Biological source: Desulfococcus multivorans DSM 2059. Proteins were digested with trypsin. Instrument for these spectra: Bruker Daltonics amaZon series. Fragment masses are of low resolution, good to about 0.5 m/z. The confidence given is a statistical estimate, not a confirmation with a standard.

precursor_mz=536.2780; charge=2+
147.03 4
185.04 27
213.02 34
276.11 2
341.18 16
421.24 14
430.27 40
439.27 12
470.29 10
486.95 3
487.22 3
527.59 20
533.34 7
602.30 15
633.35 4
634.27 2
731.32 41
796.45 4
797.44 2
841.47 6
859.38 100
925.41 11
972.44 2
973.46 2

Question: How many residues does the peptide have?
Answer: 8 residues long.

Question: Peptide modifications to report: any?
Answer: No modifications to list.

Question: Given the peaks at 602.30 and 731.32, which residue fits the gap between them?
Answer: The gap is 129.02, which matches glutamate (E), residue mass 129.04.

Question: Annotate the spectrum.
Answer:
| m/z | ion |
|---|---|
| 147.03 | y1+ +K |
| 276.11 | y2+ +E |
| 439.27 | y3+ +Y |
| 602.30 | y4+ +Y |
| 731.32 | y5+ +E |
| 859.38 | y6+ +Q |
| 430.27 | y6++ |
| 972.44 | y7+ +L |
| 486.95 | y7++ |
| 213.02 | b2+ +VL |
| 341.18 | b3+ +Q |
| 470.29 | b4+ +E |
| 633.35 | b5+ +Y |
| 796.45 | b6+ +Y |
| 925.41 | b7+ +E |
| 421.24 | y3-H2O+ |
| 841.47 | y6-H2O+ |
| 185.04 | a2+ |
| 527.59 | precursor-H2O++ |
| 797.44 | b6+ M+1 |

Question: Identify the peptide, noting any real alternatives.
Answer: VLQEYYEK, probability 99%

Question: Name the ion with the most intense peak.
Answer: Ion: y6+. m/z: 859.38. Corresponds to the last 6 residues (QEYYEK), charge 1+.

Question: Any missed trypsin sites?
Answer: No missed sites.

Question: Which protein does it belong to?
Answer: Sulfur relay protein, TusE/DsrC/DsvC family (dsmv_0536, S7TGE7), residues 52 to 59.